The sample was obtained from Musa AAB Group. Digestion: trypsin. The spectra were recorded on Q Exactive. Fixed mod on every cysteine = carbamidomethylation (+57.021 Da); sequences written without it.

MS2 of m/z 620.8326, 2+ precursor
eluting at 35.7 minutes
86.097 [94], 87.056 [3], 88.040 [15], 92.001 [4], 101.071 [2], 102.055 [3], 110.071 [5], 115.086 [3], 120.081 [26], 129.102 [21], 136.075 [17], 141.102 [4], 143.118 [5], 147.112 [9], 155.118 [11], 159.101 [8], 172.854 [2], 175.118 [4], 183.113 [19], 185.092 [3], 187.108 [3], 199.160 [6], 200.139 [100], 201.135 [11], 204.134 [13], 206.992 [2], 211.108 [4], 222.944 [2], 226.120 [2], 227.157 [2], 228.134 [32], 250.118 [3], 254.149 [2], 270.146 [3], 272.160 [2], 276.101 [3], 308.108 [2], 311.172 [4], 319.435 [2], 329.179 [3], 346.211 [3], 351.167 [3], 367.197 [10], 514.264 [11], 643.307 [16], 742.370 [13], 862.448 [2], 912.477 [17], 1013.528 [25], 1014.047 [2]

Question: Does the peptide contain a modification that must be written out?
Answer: No modifications to list.

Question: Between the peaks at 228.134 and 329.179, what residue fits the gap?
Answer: The gap comes to 101.045. The residue that fits is threonine (T), residue mass 101.048.

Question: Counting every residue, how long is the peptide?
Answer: 11 residues.

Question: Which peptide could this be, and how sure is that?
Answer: NLTGLVEFYGK
Confidence: very high, 99%
Could also be: none close

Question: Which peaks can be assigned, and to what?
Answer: y1 147.112 | y2 204.134 | y3 367.197 | y4 514.264 | y5 643.307 | y6 742.370 | y8 912.477 | y9 1013.528 | b2 228.134 | b3 329.179 | y1-H2O 129.102 | y2-NH3 187.108 | b2-NH3 211.108 | b3-H2O 311.172 | a1 87.056 | a2 200.139 | LTG-H2O internal 254.149 | LTG internal 272.160 | imm(L/I) 86.097 | imm(E) 102.055 | imm(F) 120.081 | imm(Y) 136.075

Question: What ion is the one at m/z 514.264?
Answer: m/z 514.264 is identified as y4, representing the last 4 residues (FYGK), charge 1+.

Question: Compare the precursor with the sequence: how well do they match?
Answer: The m/z calculates to 620.8322, so the error is +0.6 ppm.